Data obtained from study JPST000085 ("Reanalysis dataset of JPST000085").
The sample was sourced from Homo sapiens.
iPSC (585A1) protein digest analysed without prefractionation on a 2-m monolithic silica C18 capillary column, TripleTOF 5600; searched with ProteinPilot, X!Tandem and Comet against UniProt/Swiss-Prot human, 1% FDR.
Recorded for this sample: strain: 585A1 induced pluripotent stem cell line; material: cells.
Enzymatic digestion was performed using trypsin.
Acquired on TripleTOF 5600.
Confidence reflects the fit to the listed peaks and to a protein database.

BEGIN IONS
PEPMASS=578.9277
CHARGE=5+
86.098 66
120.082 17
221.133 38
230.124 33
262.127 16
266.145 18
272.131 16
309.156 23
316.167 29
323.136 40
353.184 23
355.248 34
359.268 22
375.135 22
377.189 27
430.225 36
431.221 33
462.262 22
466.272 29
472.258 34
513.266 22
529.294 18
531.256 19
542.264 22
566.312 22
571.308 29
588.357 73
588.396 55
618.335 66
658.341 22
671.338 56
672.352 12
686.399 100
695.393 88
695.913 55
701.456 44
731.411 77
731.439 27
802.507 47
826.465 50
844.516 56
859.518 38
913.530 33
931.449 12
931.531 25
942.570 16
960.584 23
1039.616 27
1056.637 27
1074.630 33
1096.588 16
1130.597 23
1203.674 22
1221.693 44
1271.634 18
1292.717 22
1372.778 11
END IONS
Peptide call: TFQLQLLSPSSSIVPAFNTGTITQVIK (99%)
Mods: none; Formula: C132H216N32O40; Calculated mass: 2889.5852 Da; Mass error: +5.9 ppm; Protein: AP-1 complex subunit gamma-1 (AP1G1, O43747); Organism: Homo sapiens; Precursor neutral mass: 2889.602 Da
Peak assignments: y3 at 359.268; y6 at 701.456; y7 at 802.507; y8 at 859.518; y9 at 960.584; y10 at 1074.630; y11 at 1221.693; y12 at 1292.717; y13^2+ at 695.393; b3 at 377.189; b5 at 618.335; b6 at 731.411; b8 at 931.531; y9-18 at 942.570; y10-17^2+ at 529.294; y11-18 at 1203.674; y13-17 at 1372.778; y13-18^2+ at 686.399; b4-18 at 472.258; b8-18 at 913.530; a2 at 221.133; internal PAF at 316.167; internal PAFNT at 531.256; imm(L/I) at 86.098; imm(F) at 120.082